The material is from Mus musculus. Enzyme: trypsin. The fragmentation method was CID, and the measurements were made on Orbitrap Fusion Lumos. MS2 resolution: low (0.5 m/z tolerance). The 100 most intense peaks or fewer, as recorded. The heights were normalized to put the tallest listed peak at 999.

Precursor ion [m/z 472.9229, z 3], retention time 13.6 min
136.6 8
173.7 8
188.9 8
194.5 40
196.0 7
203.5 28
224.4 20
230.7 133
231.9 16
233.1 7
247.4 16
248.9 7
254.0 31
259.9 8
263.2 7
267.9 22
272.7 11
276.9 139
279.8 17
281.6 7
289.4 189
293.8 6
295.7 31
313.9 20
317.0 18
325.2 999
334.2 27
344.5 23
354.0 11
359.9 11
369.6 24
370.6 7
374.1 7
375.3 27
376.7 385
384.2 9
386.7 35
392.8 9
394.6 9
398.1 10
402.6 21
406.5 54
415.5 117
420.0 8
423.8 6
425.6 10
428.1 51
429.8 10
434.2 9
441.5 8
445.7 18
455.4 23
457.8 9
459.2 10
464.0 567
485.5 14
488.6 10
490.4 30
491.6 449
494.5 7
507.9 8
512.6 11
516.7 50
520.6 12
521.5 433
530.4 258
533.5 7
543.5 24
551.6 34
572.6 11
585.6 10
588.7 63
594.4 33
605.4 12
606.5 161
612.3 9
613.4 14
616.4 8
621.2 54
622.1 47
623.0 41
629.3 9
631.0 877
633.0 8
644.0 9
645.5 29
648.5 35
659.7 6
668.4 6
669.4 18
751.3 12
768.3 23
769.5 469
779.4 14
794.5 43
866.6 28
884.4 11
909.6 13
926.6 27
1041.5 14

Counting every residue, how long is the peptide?
Number of residues: 7.

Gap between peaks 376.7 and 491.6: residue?
Subtraction gives 114.9, which matches the residue mass of aspartate (D) (115.0).

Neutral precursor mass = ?
Neutral mass = 3 × (m/z − 1.00728) = 1415.747 Da.

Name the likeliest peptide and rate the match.
[TMT6plex]-RFDYDDK[TMT6plex] (prob. 99%)

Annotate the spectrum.
325.2 [b3++], 464.0 [b5++], 769.5 [y4+], 491.6 [y2+], 521.5 [b6++], 376.7 [y1+], 606.5 [y3+], 588.7 [y3-H2O+], 406.5 [b4++], 648.5 [b3+], 866.6 [y5-H2O+], 926.6 [b5+]

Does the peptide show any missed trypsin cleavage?
It contains 1, located after R1.

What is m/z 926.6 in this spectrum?
What appears at m/z 926.6 is b5+, namely the first 5 residues (RFDYD), charge 1+.

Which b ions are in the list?
b3, b4, b5 and b6.

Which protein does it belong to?
Cytochrome P450 2E1 (Cyp2e1, Q05421), residues 188 to 194.